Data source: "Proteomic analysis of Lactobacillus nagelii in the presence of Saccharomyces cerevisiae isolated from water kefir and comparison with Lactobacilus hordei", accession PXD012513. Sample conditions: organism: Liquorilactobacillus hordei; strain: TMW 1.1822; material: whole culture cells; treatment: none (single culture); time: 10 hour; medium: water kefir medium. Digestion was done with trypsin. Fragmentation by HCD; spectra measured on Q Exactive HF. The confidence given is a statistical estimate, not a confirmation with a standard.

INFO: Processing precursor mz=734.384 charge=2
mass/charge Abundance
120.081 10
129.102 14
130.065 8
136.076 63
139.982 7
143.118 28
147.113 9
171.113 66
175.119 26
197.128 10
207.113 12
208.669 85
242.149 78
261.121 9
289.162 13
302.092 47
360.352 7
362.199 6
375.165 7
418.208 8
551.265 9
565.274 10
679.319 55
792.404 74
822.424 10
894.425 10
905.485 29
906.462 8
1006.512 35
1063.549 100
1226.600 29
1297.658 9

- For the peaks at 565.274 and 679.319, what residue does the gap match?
  Here the gap is 114.045, a match for asparagine (N) with its residue mass of 114.043.

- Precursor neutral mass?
  Take the m/z, subtract 1.00728, multiply what remains by 2, and you get 1466.753 Da.

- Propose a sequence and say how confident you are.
  1) VAAYGTLINFENR (0.99)

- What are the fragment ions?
  y9 = 1063.549, b3 = 242.149, y6 = 792.404, b2 = 171.113, immonium Y = 136.076, y5 = 679.319, y8 = 1006.512, y7 = 905.485, y10 = 1226.600, a2 = 143.118, y1 = 175.119, y2 = 289.162, immonium F = 120.081, y4 = 565.274, y11 = 1297.658, y3 = 418.208

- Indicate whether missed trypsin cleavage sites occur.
  No missed cleavages.

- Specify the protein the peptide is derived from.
  Uncharacterized protein (BSQ49_05030, A0A3Q8CC04, Liquorilactobacillus hordei), residues 242 to 254.